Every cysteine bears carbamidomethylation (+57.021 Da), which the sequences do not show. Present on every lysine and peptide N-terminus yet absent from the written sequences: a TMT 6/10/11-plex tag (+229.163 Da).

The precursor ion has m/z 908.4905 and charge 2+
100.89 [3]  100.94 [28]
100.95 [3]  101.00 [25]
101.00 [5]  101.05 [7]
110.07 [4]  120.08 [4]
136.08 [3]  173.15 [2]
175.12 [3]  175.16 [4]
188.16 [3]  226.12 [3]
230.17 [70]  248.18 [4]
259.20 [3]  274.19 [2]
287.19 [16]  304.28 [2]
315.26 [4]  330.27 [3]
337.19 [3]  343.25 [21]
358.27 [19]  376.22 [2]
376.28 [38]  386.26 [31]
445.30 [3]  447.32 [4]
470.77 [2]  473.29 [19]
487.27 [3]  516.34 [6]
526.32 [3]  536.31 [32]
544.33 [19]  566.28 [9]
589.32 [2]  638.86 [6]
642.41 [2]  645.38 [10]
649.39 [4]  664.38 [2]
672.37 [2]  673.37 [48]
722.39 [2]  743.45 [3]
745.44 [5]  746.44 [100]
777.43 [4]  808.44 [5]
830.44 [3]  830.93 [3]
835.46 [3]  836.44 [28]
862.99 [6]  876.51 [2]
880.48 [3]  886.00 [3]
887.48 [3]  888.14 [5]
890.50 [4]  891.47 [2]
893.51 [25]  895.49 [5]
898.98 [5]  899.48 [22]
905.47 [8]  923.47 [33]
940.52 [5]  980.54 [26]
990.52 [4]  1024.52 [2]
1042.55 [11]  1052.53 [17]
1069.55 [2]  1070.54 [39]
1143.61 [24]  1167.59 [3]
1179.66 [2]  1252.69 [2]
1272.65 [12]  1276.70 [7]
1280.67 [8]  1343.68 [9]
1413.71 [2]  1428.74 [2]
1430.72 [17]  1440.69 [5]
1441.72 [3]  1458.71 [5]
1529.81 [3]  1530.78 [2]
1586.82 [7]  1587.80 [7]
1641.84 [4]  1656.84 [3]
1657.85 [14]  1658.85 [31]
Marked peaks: 376.28 (y1 +K), 536.31 (y2 +C), 649.39 (y3 +L), 746.44 (y4 +P), 893.51 (y5 +F), 980.54 (y6 +S), 1143.61 (y7 +Y), 1272.65 (y8 +E), 1343.68 (y9 +A), 1430.72 (y10 +S), 287.19 (b1 +G), 386.26 (b2 +V), 473.29 (b3 +S), 544.33 (b4 +A), 673.37 (b5 +E), 836.44 (b6 +Y), 923.47 (b7 +S), 1070.54 (b8 +F), 1167.59 (b9 +P), 1280.67 (b10 +L), 1440.69 (b11 +C), 526.32 (b4-H2O), 1052.53 (b8-H2O), 259.20 (a1), 358.27 (a2), 445.30 (a3), 516.34 (a4), 645.38 (a5), 808.44 (a6), 1042.55 (a8), 899.48 (parent-H2O++), 120.08 (imm F), 136.08 (imm Y), 230.17 (cleaved tag)
Putative peptide: GVSAEYSFPLCK
Match confidence: 0.99
Molecular formula: C77[13C]8H132N16[15N]2O23S | Precursor error: +1.2 ppm | Share of listed intensity explained: 67% | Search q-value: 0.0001 | Protein match: Sorting and assembly machinery component 50 homolog (Samm50, Q6AXV4) | Protein positions: 210-221 | Species: Rattus norvegicus | Neutral mass: 1814.966 Da | Residues the ladder does not order: none

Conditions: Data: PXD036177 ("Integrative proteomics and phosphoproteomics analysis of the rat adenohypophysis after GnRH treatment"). The sample was obtained from Rattus norvegicus. Digestion enzyme: trypsin. Instrument: Q Exactive HF (fragmentation by HCD).